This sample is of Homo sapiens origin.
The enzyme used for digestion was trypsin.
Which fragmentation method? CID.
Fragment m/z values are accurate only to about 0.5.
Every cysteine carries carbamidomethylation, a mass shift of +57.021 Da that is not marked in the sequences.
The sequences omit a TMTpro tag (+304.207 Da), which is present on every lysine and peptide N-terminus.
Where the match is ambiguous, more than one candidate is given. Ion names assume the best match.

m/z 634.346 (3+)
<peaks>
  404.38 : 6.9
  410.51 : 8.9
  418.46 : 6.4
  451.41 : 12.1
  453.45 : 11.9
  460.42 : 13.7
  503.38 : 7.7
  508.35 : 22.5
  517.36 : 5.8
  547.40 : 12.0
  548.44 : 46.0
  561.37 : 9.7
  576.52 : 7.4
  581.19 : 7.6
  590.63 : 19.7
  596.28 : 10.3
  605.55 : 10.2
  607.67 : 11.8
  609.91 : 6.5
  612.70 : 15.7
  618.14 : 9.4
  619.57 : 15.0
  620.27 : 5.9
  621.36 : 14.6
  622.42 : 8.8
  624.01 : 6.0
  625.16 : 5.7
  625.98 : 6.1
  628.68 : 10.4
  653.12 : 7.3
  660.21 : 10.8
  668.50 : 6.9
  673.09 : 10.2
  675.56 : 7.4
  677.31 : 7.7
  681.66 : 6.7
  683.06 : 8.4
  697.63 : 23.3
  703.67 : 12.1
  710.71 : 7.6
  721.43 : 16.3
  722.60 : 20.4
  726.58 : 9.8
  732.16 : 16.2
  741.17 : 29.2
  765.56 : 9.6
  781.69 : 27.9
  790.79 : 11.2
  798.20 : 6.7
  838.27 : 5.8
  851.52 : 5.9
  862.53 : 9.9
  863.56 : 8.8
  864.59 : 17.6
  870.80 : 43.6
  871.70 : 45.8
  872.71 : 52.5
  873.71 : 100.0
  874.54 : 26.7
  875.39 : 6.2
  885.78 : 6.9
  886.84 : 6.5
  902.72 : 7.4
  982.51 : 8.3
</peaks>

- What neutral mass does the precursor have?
  First m/z − 1.00728, then × 3: 1900.016 Da.

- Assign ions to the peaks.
  508.35: y4, 722.60: y6 +TL, 851.52: y7 +E, 982.51: y8 +M, 418.46: b1 +I, 590.63: b7^2+, 697.63: b9^2+ +TL, 741.17: b10^2+ +S, 404.38: y3-NH3, 732.16: b10-H2O^2+, 781.69: b11-H2O^2+, 790.79: b11^2+ or b4, 628.68: parent-H2O^3+

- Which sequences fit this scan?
  ISREEMETLSVFR
Posterior probability: 99%